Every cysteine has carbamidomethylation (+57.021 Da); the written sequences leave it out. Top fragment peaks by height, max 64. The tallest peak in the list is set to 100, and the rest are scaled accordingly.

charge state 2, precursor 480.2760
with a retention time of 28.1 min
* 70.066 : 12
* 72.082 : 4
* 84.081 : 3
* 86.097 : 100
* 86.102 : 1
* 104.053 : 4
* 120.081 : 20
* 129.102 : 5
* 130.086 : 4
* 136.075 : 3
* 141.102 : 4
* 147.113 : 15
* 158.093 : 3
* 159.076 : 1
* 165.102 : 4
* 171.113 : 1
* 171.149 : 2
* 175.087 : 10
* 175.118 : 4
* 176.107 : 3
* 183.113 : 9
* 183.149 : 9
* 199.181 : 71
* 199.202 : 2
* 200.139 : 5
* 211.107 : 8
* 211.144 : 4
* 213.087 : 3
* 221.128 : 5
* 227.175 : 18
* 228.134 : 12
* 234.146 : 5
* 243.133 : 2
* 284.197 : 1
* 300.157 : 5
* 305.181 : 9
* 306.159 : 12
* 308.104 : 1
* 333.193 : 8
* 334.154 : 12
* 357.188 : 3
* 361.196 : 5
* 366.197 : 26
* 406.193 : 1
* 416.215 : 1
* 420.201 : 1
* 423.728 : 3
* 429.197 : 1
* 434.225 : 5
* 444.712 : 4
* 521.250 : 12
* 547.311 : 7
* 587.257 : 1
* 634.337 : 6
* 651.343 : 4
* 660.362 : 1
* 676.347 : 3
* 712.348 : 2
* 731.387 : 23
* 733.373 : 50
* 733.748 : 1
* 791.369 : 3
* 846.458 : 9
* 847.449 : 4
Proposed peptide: LLGELEASK
Estimated probability: 0.99
Also possible: -
Elemental formula: C42H74N10O15
Calculated monoisotopic mass: 958.5335 Da
Cleavages seen: 8 of 8
Protein match: Transaldolase (PSYICH_LOCUS2941, A0A9P0CM88)
Protein positions: 259-267
Observed mass: 958.537 Da
Identified fragments:
84.08: Imm-K-NH3
86.10: Imm-L/I
129.10: y1-H2O
130.09: y1-NH3
147.11: y1
159.08: AS internal
171.11: LG internal
199.18: a2
227.18: b2
234.15: y2
243.13: EL internal
284.20: b3
300.16: LGE internal
305.18: y3
416.22: y4-H2O
423.73: y8++
429.20: GELE internal
434.23: y4
547.31: y5
676.35: y6
733.37: y7
846.46: y8

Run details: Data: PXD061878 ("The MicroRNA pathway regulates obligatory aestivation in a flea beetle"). The sample originates from Psylliodes chrysocephalus. Conditions of this sample: material: whole body, adult females (pool of 4). The peptides result from digestion with trypsin. Setup: Q Exactive, HCD.